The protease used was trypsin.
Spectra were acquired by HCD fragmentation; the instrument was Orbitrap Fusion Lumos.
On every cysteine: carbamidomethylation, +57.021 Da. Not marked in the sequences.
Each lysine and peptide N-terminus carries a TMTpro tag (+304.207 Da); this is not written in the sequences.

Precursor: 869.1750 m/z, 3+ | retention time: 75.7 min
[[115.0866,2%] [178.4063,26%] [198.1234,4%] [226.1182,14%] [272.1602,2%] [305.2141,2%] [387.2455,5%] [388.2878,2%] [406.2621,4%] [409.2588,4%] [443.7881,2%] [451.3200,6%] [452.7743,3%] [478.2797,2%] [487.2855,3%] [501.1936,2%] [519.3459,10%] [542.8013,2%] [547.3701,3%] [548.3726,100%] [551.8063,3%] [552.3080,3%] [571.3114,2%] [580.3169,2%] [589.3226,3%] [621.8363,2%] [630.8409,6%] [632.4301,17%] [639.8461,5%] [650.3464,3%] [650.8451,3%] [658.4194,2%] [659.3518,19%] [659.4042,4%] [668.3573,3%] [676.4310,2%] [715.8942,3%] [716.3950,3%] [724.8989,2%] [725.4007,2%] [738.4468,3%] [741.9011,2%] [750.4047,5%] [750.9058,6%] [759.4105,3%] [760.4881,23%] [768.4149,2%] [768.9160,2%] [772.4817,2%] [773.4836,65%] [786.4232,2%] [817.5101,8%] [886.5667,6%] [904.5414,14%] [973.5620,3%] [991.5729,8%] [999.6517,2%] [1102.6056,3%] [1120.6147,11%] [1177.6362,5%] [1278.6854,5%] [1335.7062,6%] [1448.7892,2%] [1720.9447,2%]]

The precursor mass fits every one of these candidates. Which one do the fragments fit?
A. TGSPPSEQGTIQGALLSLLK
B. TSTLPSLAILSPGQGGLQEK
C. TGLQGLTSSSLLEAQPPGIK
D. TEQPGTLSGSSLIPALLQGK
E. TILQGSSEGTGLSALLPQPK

Best fit: E

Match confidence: 0.99
Peak identities:
198.1234: int. PQ-CO
226.1182: int. PQ
272.1602: int. TGL
305.2141: whole tag
387.2455: y4^2+
406.2621: b1
443.7881: y5^2+
451.3200: y1
519.3459: b2
548.3726: y2
632.4301: b3
658.4194: y3-H2O
659.4042: y3-NH3
676.4310: y3
760.4881: b4
773.4836: y4
817.5101: b5
886.5667: y5
904.5414: b6
973.5620: b7-H2O
991.5729: b7
999.6517: y6
1102.6056: b8-H2O
1120.6147: b8
1177.6362: b9
1278.6854: b10
1335.7062: b11
1448.7892: b12